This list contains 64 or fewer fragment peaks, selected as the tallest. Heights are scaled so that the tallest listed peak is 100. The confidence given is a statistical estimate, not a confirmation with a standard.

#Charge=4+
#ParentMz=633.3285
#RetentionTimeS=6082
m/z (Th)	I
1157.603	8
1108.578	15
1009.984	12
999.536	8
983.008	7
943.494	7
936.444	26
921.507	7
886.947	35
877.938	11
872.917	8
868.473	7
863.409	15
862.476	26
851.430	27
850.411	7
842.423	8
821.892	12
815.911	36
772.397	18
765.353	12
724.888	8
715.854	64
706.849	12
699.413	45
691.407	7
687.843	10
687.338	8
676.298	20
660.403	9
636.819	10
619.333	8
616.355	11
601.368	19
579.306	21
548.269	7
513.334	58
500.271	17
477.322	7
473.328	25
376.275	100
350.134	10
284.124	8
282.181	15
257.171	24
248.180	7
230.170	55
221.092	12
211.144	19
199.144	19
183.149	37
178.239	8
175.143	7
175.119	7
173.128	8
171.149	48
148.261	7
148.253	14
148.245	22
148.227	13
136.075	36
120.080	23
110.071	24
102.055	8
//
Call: VVYGEPIAASLGTDGTHYWHK(tmt), probability 0.99
Molecular formula: C114[13C]4H173N28[15N]O33 | Theoretical neutral mass: 2529.2855 Da | Precursor error: -0.2 ppm | Explained intensity: 70% | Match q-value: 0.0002 | Species: Felis catus | Precursor neutral mass: 2529.285 Da | Order taken from the database: Y3-E5, G15-T16
Assigned peaks: 376.275 y_1; 715.854 y_10++; 513.334 y_2; 230.170 whole tag; 171.149 a_2; 699.413 y_3; 183.149 int PI-CO; 815.911 y_12++; 136.075 Y immonium; 886.947 y_14++; 851.430 y_13++; 862.476 y_4; 110.071 H immonium; 257.171 y_2++; 579.306 y_7++; 199.144 b_2; 211.144 int PI; 772.397 y_11++; 500.271 y_5++; 282.181 int PIA; 706.849 y_10-H2O++; 221.092 int YG; 877.938 y_14-H2O++; 687.843 y_9++ 13C; 350.134 int YGE; 636.819 y_8++; 842.423 y_13-H2O++; 999.536 y_5; 687.338 y_9++; 284.124 int GEP; 102.055 E immonium; 548.269 b_5; 943.494 y_15++; 983.008 y_16-H2O++

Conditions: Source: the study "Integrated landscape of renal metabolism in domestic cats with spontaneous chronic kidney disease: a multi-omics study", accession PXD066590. The origin of the sample is Felis catus. Conditions of this sample: material: kidney cortex. Digestion protease: trypsin. The mass spectrometer was Orbitrap Fusion Lumos.